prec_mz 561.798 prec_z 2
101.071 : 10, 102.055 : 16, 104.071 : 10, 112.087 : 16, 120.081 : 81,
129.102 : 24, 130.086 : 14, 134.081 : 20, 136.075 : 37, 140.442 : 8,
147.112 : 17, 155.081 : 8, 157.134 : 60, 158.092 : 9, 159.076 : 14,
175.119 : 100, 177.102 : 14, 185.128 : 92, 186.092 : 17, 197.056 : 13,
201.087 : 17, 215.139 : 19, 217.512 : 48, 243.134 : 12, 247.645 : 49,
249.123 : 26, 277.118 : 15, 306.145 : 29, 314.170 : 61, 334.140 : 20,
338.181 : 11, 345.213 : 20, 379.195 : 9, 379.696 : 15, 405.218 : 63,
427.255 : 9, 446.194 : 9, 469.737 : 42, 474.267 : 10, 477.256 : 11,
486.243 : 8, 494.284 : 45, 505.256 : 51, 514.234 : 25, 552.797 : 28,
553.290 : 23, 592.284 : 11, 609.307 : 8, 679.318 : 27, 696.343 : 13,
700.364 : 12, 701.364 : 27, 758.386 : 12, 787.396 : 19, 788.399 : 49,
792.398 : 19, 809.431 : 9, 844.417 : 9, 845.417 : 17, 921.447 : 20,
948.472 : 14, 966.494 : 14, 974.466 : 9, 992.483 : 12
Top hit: LAELSDYRR (99%)
PTMs: none
Formula: C48H79N15O16
Explained intensity: 54%
Cleavages seen: 7 of 8
Taxon: Homo sapiens
Observed mass: 1121.581 Da
Order not shown by the fragments: Y7-R8
Identified fragments: 102.055: immonium E; 112.087: immonium R-NH3; 136.075: immonium Y; 157.134: a2; 158.092: y1-NH3; 175.119: y1; 185.128: b2; 201.087: internal-AE; 215.139: internal-EL-CO; 243.134: internal-EL; 314.170: b3; 405.218: y6²⁺; 427.255: b4; 469.737: y7²⁺; 477.256: y3-NH3; 494.284: y3; 505.256: y8²⁺; 552.797: p-H2O²⁺; 553.290: p-NH3²⁺; 592.284: y4-NH3; 609.307: y4; 679.318: y5-NH3; 696.343: y5; 792.398: y6-NH3; 809.431: y6; 921.447: y7-NH3; 948.472: b8; 992.483: y8-NH3

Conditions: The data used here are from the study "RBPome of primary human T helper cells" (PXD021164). This one is from Homo sapiens. Sample conditions: material: CD4+ T helper cells (TH0 culture); treatment: UV crosslinking; extract: oligo-dT RNA interactome capture eluate, RNase treated. Digest: trypsin. Spectra were recorded on Q Exactive HF using HCD fragmentation.